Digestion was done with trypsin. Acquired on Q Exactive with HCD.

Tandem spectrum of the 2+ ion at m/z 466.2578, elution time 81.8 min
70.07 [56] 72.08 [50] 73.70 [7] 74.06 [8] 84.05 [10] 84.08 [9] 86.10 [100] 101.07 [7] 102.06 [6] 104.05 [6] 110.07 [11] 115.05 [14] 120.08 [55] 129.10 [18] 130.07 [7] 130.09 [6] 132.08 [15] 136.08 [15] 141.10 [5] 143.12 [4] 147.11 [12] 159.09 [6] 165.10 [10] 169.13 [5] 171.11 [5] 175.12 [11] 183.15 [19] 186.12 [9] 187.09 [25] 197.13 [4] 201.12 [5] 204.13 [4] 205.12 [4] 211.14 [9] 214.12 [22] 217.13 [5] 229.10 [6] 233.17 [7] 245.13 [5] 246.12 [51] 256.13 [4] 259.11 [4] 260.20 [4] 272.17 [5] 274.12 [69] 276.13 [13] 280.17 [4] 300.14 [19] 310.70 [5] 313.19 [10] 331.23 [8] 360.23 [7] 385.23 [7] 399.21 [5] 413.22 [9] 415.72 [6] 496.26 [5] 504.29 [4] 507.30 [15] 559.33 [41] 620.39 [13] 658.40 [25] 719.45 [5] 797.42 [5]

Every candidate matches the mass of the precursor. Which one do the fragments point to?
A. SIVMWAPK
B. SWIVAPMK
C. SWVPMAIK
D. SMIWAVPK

Answer: C

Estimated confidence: 0.99
What each peak is:
m/z 147.11: y1
m/z 260.20: y2
m/z 331.23: y3
m/z 559.33: y5
m/z 280.17: y5²⁺
m/z 658.40: y6
m/z 274.12: b2
m/z 129.10: y1-H2O
m/z 130.09: y1-NH3
m/z 246.12: a2
m/z 169.13: internal-VP-CO
m/z 197.13: internal-VP
m/z 229.10: internal-PM
m/z 300.14: internal-PMA
m/z 399.21: internal-VPMA
m/z 413.22: internal-PMAI
m/z 70.07: imm P
m/z 72.08: imm V
m/z 84.08: imm K-NH3
m/z 86.10: imm L/I
m/z 104.05: imm M
m/z 159.09: imm W